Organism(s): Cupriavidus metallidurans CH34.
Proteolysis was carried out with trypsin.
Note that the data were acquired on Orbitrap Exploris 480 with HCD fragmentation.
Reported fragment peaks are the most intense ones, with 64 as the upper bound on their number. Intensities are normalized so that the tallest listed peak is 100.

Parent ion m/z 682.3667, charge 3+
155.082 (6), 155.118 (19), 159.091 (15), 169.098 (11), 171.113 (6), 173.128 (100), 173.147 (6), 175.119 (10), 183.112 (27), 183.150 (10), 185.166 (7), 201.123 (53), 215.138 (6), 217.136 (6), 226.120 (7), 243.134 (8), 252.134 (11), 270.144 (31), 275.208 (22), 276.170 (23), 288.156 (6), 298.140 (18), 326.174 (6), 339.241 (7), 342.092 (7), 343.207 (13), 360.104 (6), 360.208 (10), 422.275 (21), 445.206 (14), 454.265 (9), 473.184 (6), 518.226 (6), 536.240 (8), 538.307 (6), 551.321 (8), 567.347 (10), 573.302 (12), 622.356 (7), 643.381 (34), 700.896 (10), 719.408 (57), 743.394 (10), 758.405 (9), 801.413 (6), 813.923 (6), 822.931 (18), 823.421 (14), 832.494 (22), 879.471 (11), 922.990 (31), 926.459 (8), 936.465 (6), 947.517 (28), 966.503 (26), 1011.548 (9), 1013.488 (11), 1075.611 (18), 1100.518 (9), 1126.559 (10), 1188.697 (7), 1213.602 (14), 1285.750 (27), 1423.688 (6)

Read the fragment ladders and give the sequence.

The precursor at m/z 682.3667 with charge 3+ has a neutral mass of 2044.078 Da.

y ladder, starting at 19.018 for water plus a proton, read from the C-terminus:
y2 275.208: +256.190 = possibly K + K
y3 422.275: +147.067 = F
y4 551.321: +129.046 = E
y5 622.356: +71.035 = A
y6 719.408: +97.052 = P
y7 832.494: +113.086 = L/I
y8 947.517: +115.023 = D
y9 1075.611: +128.094 = K
y10 1188.697: +113.086 = L/I
y11 1285.750: +97.053 = P
From: last y ion; to: whole peptide (MH+); difference: 759.34 = a stretch that the mass alone does not identify

In the b series, reading runs from the N-terminus and begins at a proton (1.007):
b2 201.123: +200.116 = a gap that could be L/I + S, or T + V
b3 288.156: +87.033 = S
b 1213.602: +925.446 = a stretch that the mass alone does not identify

Joining the ladders at b 288.156 and y 1285.750: 472.19 = a stretch that the mass alone does not identify

These steps get as far as {200.116}S{472.19}PLKDLPAEF{256.190}, leaving the gaps open. L is written for L/I.

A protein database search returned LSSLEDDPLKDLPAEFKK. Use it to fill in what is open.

LS weighs 200.116, for the gap of 200.116.
LEDD weighs 472.181, for the gap of 472.19.
KK weighs 256.190, for the gap of 256.190.
Total: 2044.073 Da calculated, 2044.078 Da from the precursor.

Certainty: confident
Fragment ions: {"internal-PA": 169.098, "a2+": 173.128, "b2-H2O+": 183.112, "b2+": 201.123, "internal-LE-CO": 215.138, "internal-LE": 243.134, "b3-H2O+": 270.144, "y2+": 275.208, "internal-FK": 276.170, "b3+": 288.156, "internal-PAE": 298.140, "internal-DPL": 326.174, "internal-PLK": 339.241, "internal-EDD-H2O": 342.092, "internal-EDD": 360.104, "y6++": 360.208, "y3+": 422.275, "internal-PAEF": 445.206, "internal-DPLK": 454.265, "y9++": 538.307, "y4+": 551.321, "internal-PLKDL": 567.347, "internal-PAEFK": 573.302, "y5+": 622.356, "y11++": 643.381, "y12++": 700.896, "y6+": 719.408, "y13++": 758.405, "y14-H2O++": 813.923, "y14++": 822.931, "y7+": 832.494, "y15++": 879.471, "y16++": 922.990, "y8+": 947.517, "y17++": 966.503, "y9+": 1075.611, "y10+": 1188.697, "b11+": 1213.602, "y11+": 1285.750}